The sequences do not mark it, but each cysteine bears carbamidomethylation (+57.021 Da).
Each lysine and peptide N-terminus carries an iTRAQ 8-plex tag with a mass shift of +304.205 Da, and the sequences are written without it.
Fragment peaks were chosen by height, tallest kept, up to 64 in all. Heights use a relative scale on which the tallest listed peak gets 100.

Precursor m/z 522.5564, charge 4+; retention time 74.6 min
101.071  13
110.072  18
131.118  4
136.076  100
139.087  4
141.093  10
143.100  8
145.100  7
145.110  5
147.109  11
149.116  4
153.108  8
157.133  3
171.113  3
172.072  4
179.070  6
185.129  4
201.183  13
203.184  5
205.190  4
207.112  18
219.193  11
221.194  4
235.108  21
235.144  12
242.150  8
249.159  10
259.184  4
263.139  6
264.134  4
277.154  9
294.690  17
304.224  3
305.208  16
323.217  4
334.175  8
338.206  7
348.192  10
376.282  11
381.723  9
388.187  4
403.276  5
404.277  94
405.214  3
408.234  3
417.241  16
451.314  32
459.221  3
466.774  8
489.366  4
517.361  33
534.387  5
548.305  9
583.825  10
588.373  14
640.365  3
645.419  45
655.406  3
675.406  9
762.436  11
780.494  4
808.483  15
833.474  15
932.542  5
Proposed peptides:
1. VIQYLAYVASSHK	secure, 99%
Modifications: only the fixed ones; Chemical formula: C83[13C]14H155N23[15N]2O25; Calculated mass: 2086.2036 Da; Mass error: -3.4 ppm; Cleavages seen: 12 of 12; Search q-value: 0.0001; From protein: Myosin-9 (MYH9, P35579); Species: Homo sapiens; Precursor neutral mass: 2086.196 Da
Fragment annotation:
- Imm-Q, 101.07
- Imm-H, 110.07
- Imm-Y, 136.08
- int LA-CO, 157.13
- int VA, 171.11
- int LA, 185.13
- int AY-CO, 207.11
- int AY, 235.11
- int YV-CO, 235.14
- int IQ, 242.15
- int YL-CO, 249.16
- int YV, 263.14
- int YL, 277.15
- y2 2+, 294.69
- int AYV, 334.18
- y3 2+, 338.21
- int YLA, 348.19
- a1, 376.28
- y4 2+, 381.72
- b1, 404.28
- int IQY, 405.21
- y5-H2O 2+, 408.23
- y5 2+, 417.24
- y1, 451.31
- y6 2+, 466.77
- a2, 489.37
- b2, 517.36
- y7 2+, 548.31
- y8 2+, 583.83
- y2, 588.37
- y9 2+, 640.37
- b3, 645.42
- y3, 675.41
- y4, 762.44
- b4, 808.48
- y5, 833.47
- y6, 932.54

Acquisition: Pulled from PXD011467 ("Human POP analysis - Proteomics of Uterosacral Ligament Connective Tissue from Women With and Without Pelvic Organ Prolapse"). The sample under study is from Homo sapiens. Recorded for this sample: material: uterosacral ligament connective tissue. Digest: trypsin. The instrument was Q Exactive.